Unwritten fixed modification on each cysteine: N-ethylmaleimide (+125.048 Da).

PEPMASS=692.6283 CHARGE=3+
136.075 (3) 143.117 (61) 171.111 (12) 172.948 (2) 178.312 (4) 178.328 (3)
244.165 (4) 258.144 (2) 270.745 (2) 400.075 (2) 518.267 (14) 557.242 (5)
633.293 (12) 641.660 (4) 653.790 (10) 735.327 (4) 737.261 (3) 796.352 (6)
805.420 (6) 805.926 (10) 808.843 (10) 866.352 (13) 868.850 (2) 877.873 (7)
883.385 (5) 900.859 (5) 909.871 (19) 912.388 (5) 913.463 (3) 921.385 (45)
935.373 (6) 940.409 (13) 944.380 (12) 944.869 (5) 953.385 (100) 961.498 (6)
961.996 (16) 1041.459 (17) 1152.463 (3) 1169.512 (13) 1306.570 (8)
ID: GISSDM(+15.99)YHQTGSYDANASR (99%)
Precursor error: -1.0 ppm
Explained intensity: 82%
Precursor neutral mass: 2074.863 Da
Marked peaks: 953.385 (y17(2+)) | 143.117 (a2) | 921.385 (y17-CH4SO(2+)) | 909.871 (y16(2+)) | 1041.459 (y10) | 518.267 (y5) | 866.352 (y15(2+)) | 940.409 (y9) | 1169.512 (y11) | 944.380 (y17-H2O(2+)) | 633.293 (y6) | 171.111 (b2) | 653.790 (y12(2+)) | 808.843 (y14(2+)) | 1306.570 (y12) | 877.873 (y16-CH4SO(2+)) | 796.352 (y7) | 944.869 (y17-NH3(2+)) | 883.385 (y8) | 900.859 (y16-H2O(2+)) | 735.327 (y13(2+)) | 136.075 (Imm-Y) | 258.144 (b3)

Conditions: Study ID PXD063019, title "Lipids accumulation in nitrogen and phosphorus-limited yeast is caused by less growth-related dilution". Species in the dataset: Yarrowia lipolytica and Rhodotorula toruloides. Sample conditions: strain: IFO0880; material: cells; method: label-free data-dependent acquisition, Orbitrap Fusion Lumos. Cleavage enzyme: trypsin. The fragments were produced by HCD.